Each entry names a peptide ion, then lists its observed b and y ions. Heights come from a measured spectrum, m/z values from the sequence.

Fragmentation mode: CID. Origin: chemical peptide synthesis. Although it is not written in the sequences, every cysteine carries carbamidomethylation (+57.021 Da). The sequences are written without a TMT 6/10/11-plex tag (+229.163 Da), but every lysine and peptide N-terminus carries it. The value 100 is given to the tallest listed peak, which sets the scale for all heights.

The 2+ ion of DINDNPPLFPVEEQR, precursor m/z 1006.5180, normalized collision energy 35
* 303.178, 3 <y2+>
* 345.197, 10 <b1+>
* 432.220, 4 <y3+>
* 458.281, 6 <b2+>
* 561.263, 2 <y4+>
* 572.324, 9 <b3+>
* 687.351, 100 <b4+>
* 757.384, 34 <y6+>
* 801.394, 55 <b5+>
* 898.447, 9 <b6+>
* 904.452, 16 <y7+>
* 1017.536, 3 <y8+>
* 1108.584, 12 <b8+>
* 1114.589, 22 <y9+>
* 1211.642, 74 <y10+>
* 1255.652, 22 <b9+>
* 1325.685, 77 <y11+>
* 1440.712, 4 <y12+>
* 1451.773, 2 <b11+>
* 1554.755, 6 <y13+>
* 1580.816, 3 <b12+>
* 1667.839, 5 <y14+>
* 1709.858, 3 <b13+>
* 1837.917, 2 <b14+>

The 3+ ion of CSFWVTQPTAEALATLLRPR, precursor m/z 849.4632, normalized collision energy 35
* 271.182, 2 <y4++>
* 272.172, 9 <y2+>
* 327.724, 3 <y5++>
* 378.248, 3 <y6++>
* 390.201, 12 <b1+>
* 413.767, 7 <y7++>
* 428.273, 3 <y3+>
* 470.309, 12 <y8++>
* 477.233, 13 <b2+>
* 541.357, 9 <y4+>
* 570.348, 14 <y10++>
* 605.867, 30 <y11++>
* 624.301, 32 <b3+>
* 654.441, 10 <y5+>
* 656.391, 8 <y12++>
* 755.489, 16 <y6+>
* 810.381, 75 <b4+>
* 819.470, 59 <y15++>
* 826.526, 26 <y7+>
* 869.005, 22 <y16++>
* 909.449, 58 <b5+>
* 939.610, 13 <y8+>
* 962.044, 32 <y17++>
* 1010.497, 36 <b6+>
* 1035.578, 24 <y18++>
* 1079.094, 65 <y19++>
* 1138.555, 100 <b7+>
* 1139.690, 48 <y10+>
* 1186.635, 23 <b19++>
* 1210.727, 10 <y11+>
* 1235.608, 2 <b8+>
* 1311.774, 2 <y12+>
* 1336.656, 3 <b9+>
* 1407.693, 2 <b10+>
* 1408.827, 12 <y13+>
* 1536.735, 3 <b11+>

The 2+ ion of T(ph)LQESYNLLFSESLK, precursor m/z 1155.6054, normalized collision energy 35
* 376.276, 34 <y1+>
* 411.184, 14 <b1+>
* 489.360, 12 <y2+>
* 524.268, 6 <b2+>
* 526.813, 3 <y7++>
* 576.392, 51 <y3+>
* 640.377, 2 <y9++>
* 652.327, 21 <b3+>
* 705.434, 17 <y4+>
* 765.424, 2 <y11++>
* 781.369, 35 <b4+>
* 792.466, 77 <y5+>
* 868.401, 7 <b5+>
* 893.975, 4 <y13++>
* 939.535, 100 <y6+>
* 950.517, 8 <y14++>
* 1031.465, 10 <b6+>
* 1052.619, 82 <y7+>
* 1145.508, 3 <b7+>
* 1165.703, 23 <y8+>
* 1258.592, 25 <b8+>
* 1279.746, 45 <y9+>
* 1371.676, 33 <b9+>
* 1442.809, 32 <y10+>
* 1518.744, 25 <b10+>
* 1529.841, 63 <y11+>
* 1605.776, 2 <b11+>
* 1658.884, 35 <y12+>
* 1734.819, 7 <b12+>
* 1786.943, 24 <y13+>
* 1821.851, 1 <b13+>
* 1900.026, 37 <y14+>
* 1934.935, 5 <b14+>

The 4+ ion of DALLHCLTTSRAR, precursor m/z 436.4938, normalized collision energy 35
* 175.119, 6 <y1+>
* 231.133, 1 <y6+++>
* 245.148, 2 <y4++>
* 246.156, 4 <y2+>
* 295.672, 1 <y5++>
* 345.197, 11 <b1+>
* 346.196, 8 <y6++>
* 367.858, 94 <y9+++>
* 390.234, 19 <b5++>
* 402.257, 2 <y3+>
* 402.738, 37 <y7++>
* 405.552, 16 <y10+++>
* 416.234, 21 <b2+>
* 443.247, 4 <y11+++>
* 466.926, 14 <y12+++>
* 470.250, 11 <b6++>
* 482.753, 100 <y8++>
* 489.289, 6 <y4+>
* 499.940, 9 <b11+++>
* 523.619, 4 <b12+++>
* 526.792, 4 <b7++>
* 529.318, 57 <b3+>
* 551.283, 79 <y9++>
* 577.315, 4 <b8++>
* 590.337, 2 <y5+>
* 607.825, 14 <y10++>
* 627.839, 1 <b9++>
* 642.402, 59 <b4+>
* 671.355, 1 <b10++>
* 691.385, 2 <y6+>

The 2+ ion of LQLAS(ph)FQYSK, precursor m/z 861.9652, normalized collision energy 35
* 343.254, 21 <b1+>
* 376.276, 33 <y1+>
* 451.253, 4 <y5++>
* 463.308, 15 <y2+>
* 471.313, 23 <b2+>
* 534.752, 4 <y6++>
* 570.270, 11 <y7++>
* 584.397, 38 <b3+>
* 626.371, 23 <y3+>
* 655.434, 32 <b4+>
* 690.842, 5 <y9++>
* 754.430, 18 <y4+>
* 822.432, 100 <b5+>
* 901.498, 56 <y5+>
* 969.501, 2 <b6+>
* 1068.496, 15 <y6+>
* 1097.559, 11 <b7+>
* 1139.534, 5 <y7+>
* 1252.618, 11 <y8+>
* 1260.623, 6 <b8+>
* 1347.655, 7 <b9+>
* 1380.676, 6 <y9+>

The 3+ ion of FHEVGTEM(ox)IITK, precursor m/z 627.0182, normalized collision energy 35
* 322.174, 1 <b3++>
* 371.708, 2 <b4++>
* 376.276, 22 <y1+>
* 377.239, 3 <b1+>
* 400.219, 1 <b5++>
* 425.767, 4 <y5++>
* 450.742, 2 <b6++>
* 477.323, 72 <y2+>
* 514.298, 3 <b2+>
* 515.264, 17 <b7++>
* 588.781, 100 <b8++>
* 590.407, 70 <y3+>
* 618.857, 3 <y9++>
* 643.340, 4 <b3+>
* 645.323, 95 <b9++>
* 683.378, 1 <y10++>
* 701.866, 63 <b10++>
* 703.492, 20 <y4+>
* 742.409, 9 <b4+>
* 752.389, 17 <b11++>
* 799.430, 3 <b5+>
* 850.527, 6 <y5+>
* 900.478, 2 <b6+>
* 1029.520, 6 <b7+>

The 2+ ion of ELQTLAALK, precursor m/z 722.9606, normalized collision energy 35
* 316.221, 2 <y4++>
* 359.213, 62 <b1+>
* 376.276, 100 <y1+>
* 472.297, 46 <b2+>
* 489.360, 72 <y2+>
* 560.397, 55 <y3+>
* 600.355, 53 <b3+>
* 631.434, 82 <y4+>
* 701.403, 81 <b4+>
* 744.518, 45 <y5+>
* 814.487, 33 <b5+>
* 845.566, 48 <y6+>
* 885.524, 32 <b6+>
* 956.561, 56 <b7+>
* 973.624, 60 <y7+>
* 1069.646, 21 <b8+>
* 1086.708, 21 <y8+>